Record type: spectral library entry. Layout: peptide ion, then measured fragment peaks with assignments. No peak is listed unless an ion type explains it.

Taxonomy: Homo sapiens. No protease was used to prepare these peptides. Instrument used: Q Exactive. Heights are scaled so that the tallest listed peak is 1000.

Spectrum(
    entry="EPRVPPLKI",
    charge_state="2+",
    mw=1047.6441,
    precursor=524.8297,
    data=[
    (132.102,125,"y1"),
    (243.170,43,"y2-NH3"),
    (260.197,234,"y2"),
    (464.262,103,"b4-H2O"),
    (482.272,128,"b4"),
    (561.314,132,"b5-H2O"),
    (567.385,72,"y5"),
    (579.328,280,"b5"),
    (660.418,465,"internal PRVPPL"),
    (676.380,67,"b6"),
    (761.466,386,"a7"),
    (771.449,422,"b7-H2O"),
    (789.459,1000,"b7"),
    (917.558,154,"b8"),
    (919.610,390,"y8"),
    (1048.653,487,"precursor")
]
)
Confidence: near certain, 99%

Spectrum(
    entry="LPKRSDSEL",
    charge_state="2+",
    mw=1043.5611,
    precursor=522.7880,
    data=[
    (132.102,38,"y1"),
    (183.149,24,"a2"),
    (211.144,14,"b2"),
    (217.081,16,"internal SE"),
    (226.155,10,"internal PK"),
    (243.133,29,"y2-H2O"),
    (584.314,22,"internal PKRSD"),
    (671.344,33,"internal PKRSDS"),
    (697.397,74,"b6"),
    (706.335,39,"y6"),
    (766.425,12,"b7-H2O"),
    (784.431,41,"b7"),
    (816.418,13,"y7-H2O"),
    (834.431,161,"y7"),
    (885.476,90,"a8"),
    (895.463,56,"b8-H2O"),
    (896.454,12,"b8-NH3"),
    (913.471,399,"b8"),
    (931.484,1000,"y8"),
    (1044.565,681,"precursor")
]
)
Confidence: near certain, 99%